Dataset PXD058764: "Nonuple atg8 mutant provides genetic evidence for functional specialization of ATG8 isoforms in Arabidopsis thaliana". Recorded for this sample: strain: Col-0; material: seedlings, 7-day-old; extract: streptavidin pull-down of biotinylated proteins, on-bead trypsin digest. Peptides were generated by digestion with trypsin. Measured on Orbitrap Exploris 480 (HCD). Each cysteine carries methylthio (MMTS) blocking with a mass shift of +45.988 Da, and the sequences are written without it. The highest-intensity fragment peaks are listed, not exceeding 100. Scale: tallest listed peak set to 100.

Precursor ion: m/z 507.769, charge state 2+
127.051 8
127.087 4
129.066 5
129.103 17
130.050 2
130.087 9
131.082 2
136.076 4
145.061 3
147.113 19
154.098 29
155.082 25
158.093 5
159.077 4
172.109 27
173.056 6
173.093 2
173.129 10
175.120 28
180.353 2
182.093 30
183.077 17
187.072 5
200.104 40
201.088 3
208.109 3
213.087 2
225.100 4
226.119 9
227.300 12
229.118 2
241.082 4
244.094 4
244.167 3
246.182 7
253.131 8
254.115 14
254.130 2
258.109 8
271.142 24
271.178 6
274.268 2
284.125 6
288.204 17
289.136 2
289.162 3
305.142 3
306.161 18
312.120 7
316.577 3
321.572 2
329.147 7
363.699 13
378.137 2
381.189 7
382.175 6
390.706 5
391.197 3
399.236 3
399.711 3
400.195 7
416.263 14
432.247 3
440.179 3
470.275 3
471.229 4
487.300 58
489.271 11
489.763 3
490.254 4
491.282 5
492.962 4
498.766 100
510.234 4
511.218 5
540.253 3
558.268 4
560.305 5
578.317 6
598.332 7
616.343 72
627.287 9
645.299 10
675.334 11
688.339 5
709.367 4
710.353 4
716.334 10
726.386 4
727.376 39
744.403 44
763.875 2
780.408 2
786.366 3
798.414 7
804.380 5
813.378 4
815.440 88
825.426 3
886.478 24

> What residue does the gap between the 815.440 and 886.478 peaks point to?
A residue mass of 71.037, that of alanine (A), matches the observed gap of 71.038.

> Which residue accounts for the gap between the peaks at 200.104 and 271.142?
For a gap of 71.038, the match is alanine (A), with residue mass 71.037.

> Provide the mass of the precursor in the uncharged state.
It is 1013.523 Da, since (m/z − 1.00728) × 2 gives that value.

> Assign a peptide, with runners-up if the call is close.
1. QAAQEAQIR (99%)

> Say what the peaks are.
  498.766 precursor-H2O++
  815.440 y7
  616.343 y5
  487.300 y4
  744.403 y6
  200.104 b2
  727.376 y6-NH3
  182.093 b2-H2O
  175.120 y1
  172.109 a2
  271.142 b3
  886.478 y8
  183.077 b2-NH3
  288.204 y2
  416.263 y3
  254.115 b3-NH3
  363.699 y6-H2O++
  253.131 b3-H2O
  258.109 internal QE
  798.414 y7-NH3
  598.332 y5-H2O
  329.147 internal AQE
  381.189 b4-H2O
  382.175 b4-NH3
  271.178 y2-NH3
  511.218 b5-NH3
  158.093 y1-NH3
  510.234 b5-H2O
  726.386 y6-H2O
  399.711 y7-NH3++
  470.275 y4-NH3
  201.088 internal EA
  399.236 y3-NH3
  173.093 internal EA-CO

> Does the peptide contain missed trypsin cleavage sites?
Zero.

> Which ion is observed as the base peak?
It is precursor-H2O++ at m/z 498.766: the whole peptide after loss of water.

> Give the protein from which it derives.
Golgin candidate 5 (GC5, Q0WVL7), residues 459 to 467; the same sequence is also encoded elsewhere (other genes: 3).